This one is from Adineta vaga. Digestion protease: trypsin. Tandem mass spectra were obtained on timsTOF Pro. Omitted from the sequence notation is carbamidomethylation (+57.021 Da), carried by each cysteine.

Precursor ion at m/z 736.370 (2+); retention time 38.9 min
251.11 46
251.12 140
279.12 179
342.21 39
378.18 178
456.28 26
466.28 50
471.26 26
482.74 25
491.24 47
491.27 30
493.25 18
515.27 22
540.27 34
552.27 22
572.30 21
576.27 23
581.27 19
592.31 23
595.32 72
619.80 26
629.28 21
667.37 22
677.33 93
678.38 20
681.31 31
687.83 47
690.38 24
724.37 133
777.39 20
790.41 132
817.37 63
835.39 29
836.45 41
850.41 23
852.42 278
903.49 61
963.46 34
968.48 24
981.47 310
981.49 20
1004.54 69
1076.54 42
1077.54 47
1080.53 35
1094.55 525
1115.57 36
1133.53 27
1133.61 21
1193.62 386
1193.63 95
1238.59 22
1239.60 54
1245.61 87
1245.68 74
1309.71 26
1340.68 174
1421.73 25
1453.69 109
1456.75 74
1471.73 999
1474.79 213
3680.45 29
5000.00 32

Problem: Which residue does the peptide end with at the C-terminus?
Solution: R = arginine.

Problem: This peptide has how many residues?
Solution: Number of residues: 11.

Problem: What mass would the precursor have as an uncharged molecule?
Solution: M = (m/z − 1.00728) × 2 = 1470.725 Da.

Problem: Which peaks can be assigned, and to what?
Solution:
ion	m/z
y3+	466.28
y4+	595.32
y5+	724.37
y6+	852.42
y7+	981.47
y7++	491.24
y8+	1094.55
y9+	1193.62
y10+	1340.68
b2+	279.12
b3+	378.18
b4+	491.27
y6-NH3+	835.39
y7-H2O+	963.46
y8-H2O+	1076.54
y8-NH3+	1077.54
a2+	251.12
parent+	1471.73

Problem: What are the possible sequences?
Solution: MFVLEQEEYKR
Estimated probability: 99%